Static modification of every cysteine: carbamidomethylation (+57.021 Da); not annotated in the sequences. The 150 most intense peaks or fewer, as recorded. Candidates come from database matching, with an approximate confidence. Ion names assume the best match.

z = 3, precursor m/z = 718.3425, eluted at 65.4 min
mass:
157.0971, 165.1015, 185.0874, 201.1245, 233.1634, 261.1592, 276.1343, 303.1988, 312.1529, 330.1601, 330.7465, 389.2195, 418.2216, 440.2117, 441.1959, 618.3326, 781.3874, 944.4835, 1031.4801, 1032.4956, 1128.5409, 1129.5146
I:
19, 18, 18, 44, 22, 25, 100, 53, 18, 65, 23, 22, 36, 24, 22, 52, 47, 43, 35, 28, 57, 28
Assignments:
ion	m/z
y3 +GVK	303.1988
y4 +D	418.2216
y6 +TV	618.3326
y7 +Y	781.3874
y9 +SY	1031.4801
y10 +P	1128.5409
b3 +ITD	330.1601
b3-18	312.1529
Best hit: ITDNM(ox)TGIYPSYYTVDGVK (high)
Mods: oxidation on M5
Elemental formula: C96H145N21O33S
Monoisotopic mass: 2152.0034 Da
Error: +1.0 ppm
Backbone bonds with an ion: 7 of 18
From protein: Aminopeptidase (pepN, A0A0H2ZN13)
Neutral mass: 2152.006 Da

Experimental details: Species listed for the study: Streptococcus pneumoniae TIGR4 and Streptococcus pneumoniae D39. Proteins were cut into peptides with trypsin. The mass spectrometer was Q Exactive HF.